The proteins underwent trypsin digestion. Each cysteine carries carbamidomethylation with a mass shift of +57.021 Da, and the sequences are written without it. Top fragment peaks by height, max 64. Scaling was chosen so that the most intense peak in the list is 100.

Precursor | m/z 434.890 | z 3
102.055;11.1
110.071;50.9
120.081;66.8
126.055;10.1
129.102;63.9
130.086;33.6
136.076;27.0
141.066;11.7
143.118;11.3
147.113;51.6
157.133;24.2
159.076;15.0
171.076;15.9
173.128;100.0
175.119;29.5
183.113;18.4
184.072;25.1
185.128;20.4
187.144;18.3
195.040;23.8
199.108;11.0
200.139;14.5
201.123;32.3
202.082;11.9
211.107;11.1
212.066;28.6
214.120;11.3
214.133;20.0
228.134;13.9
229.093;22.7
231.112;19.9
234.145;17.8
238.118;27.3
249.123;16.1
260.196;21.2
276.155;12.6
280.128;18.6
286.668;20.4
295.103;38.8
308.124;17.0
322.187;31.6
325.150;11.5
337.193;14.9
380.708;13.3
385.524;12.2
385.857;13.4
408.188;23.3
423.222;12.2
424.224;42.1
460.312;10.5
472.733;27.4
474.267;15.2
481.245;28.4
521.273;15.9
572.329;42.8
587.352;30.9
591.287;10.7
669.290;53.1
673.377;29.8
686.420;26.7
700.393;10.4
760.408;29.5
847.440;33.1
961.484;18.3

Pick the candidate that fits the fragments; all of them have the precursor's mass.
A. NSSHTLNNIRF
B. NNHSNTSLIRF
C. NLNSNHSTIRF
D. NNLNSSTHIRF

D

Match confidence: 0.99
Annotated peaks: Imm-H = 110.071, Imm-F = 120.081, b2-NH3 = 212.066, b2 = 229.093, y4^2 = 286.668, y2 = 322.187, b3-NH3 = 325.150, y5^2 = 337.193, y6^2 = 380.708, y7^2 = 424.224, y8-NH3^2 = 472.733, y8^2 = 481.245, y4 = 572.329, y5 = 673.377, y6 = 760.408, y7 = 847.440, y8 = 961.484